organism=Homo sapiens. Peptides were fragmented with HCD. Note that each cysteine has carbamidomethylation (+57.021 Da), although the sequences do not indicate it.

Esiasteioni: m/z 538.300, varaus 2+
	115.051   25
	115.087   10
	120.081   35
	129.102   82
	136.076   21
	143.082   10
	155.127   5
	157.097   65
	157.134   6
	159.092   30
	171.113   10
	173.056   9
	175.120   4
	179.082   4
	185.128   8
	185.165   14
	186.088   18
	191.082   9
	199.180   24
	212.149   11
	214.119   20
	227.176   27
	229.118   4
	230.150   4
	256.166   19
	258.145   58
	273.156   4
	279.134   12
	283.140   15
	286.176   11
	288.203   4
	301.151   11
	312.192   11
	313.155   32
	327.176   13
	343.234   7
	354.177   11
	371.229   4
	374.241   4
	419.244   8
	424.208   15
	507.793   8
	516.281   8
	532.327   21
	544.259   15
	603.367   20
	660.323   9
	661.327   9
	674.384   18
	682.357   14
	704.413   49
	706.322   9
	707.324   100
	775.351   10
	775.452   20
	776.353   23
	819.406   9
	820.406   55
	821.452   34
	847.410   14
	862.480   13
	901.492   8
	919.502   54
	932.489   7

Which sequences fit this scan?
(+43.01)-LGSATALMIR (0.99)

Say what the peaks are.
- y1, 175.120
- y2, 288.203
- y3, 419.244
- y4, 532.327
- y5, 603.367
- y6, 704.413
- y7, 775.452
- y8, 862.480
- y9, 919.502
- b1, 157.097
- b2, 214.119
- b3, 301.151
- b3-H2O, 283.140
- b4-H2O, 354.177
- a1, 129.102
- a3, 273.156
- internal TAL, 286.176

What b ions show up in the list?
b1, b2 and b3.